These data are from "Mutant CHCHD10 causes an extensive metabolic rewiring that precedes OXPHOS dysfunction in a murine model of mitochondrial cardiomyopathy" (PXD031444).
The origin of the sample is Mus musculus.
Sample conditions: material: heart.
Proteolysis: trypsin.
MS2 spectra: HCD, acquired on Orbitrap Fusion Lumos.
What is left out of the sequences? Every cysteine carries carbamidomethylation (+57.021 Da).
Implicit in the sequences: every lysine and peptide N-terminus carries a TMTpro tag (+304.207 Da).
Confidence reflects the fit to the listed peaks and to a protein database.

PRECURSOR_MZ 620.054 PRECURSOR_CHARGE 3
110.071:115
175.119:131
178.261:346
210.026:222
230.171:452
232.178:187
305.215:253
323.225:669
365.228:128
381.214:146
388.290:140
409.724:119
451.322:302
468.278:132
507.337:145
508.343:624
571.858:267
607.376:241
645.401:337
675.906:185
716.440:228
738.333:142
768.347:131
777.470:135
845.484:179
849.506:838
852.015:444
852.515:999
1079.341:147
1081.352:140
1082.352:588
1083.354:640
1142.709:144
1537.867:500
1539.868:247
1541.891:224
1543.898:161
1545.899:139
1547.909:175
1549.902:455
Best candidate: YKIEAHGK
Certainty: 0.99
Competing matches: nothing close
Chemical formula: C67[13C]21H143N15[15N]6O21; Matched intensity: 27%; Bonds covered: 6 of 7; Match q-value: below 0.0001; Species: Mus musculus; Neutral mass: 1857.140 Da; Stretches of unproven order: K2-I3
Peak assignments: 110.071: immonium H, 305.215: cleaved tag, 451.322: y1, 468.278: b1, 507.337: b3^2, 508.343: y2, 571.858: b4^2, 607.376: b5^2, 645.401: y3, 675.906: b6^2, 716.440: y4, 845.484: y5, 1142.709: b4